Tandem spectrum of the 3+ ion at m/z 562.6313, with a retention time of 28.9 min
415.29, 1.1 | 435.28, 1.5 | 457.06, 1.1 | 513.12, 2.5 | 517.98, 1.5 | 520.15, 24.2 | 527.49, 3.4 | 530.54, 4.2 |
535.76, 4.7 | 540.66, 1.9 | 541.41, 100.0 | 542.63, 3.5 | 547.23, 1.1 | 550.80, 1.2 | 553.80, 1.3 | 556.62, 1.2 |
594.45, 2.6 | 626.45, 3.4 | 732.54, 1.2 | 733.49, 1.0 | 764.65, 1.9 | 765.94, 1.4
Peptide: [TMT6plex]-LK[TMT6plex]EC[Carbamidomethyl]M[Oxidation]DM[Oxidation]LR, 0.90
Molecular formula: C64[13C]8H126N16[15N]2O21S3
Theoretical neutral mass: 1684.8716 Da
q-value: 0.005
Protein's organism: Homo sapiens
Observed mass: 1684.872 Da
Order not fixed by the main ion series: L1-D6, M7-R9
Peaks accounted for:
ion	m/z
b6++	626.45

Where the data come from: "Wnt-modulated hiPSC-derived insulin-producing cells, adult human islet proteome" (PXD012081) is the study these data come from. The sample was sourced from Homo sapiens. Recorded for this sample: run type: fraction series; material: hiPSC-derived pancreatic endocrine cells and adult pancreatic islets (mixed in TMT pool); extract: basic pH reversed-phase peptide fraction. The protease used was trypsin. Spectra were recorded on Orbitrap Fusion using CID fragmentation. Fragment m/z values are accurate only to about 0.5.